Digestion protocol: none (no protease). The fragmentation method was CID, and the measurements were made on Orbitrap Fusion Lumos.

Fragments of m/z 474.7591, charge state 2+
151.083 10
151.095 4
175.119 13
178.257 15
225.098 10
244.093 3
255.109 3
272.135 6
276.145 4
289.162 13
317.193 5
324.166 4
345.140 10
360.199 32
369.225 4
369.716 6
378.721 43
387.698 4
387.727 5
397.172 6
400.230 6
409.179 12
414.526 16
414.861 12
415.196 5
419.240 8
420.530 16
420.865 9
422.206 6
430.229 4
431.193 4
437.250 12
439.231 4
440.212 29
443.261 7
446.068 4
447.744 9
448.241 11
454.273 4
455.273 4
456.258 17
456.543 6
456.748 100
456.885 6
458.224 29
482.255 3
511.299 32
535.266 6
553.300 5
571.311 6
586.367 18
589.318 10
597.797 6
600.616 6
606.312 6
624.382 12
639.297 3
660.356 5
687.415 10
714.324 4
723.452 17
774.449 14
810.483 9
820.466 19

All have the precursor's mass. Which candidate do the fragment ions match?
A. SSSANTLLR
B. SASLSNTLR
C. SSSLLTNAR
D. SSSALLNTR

The answer is C. Matched b and y fragment ions: 4 for A, 1 for B, 6 for C and 4 for D.

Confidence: fairly confident
Lower-ranked matches: SSSLLTANR (doubtful)
Fragment assignments for the leading candidate: 175.119 = y1; 244.093 = b3-H2O; 360.199 = y3; 378.721 = y7-H2O++; 387.727 = y7++; 571.311 = b6-H2O; 589.318 = b6; 687.415 = y6; 774.449 = y7
Likely also present: HSVIPPAAR (2+), giving 225.098 = b2; 317.193 = y3; 324.166 = b3; 437.250 = b4; 511.299 = y5; 624.382 = y6; 723.452 = y7; 810.483 = y8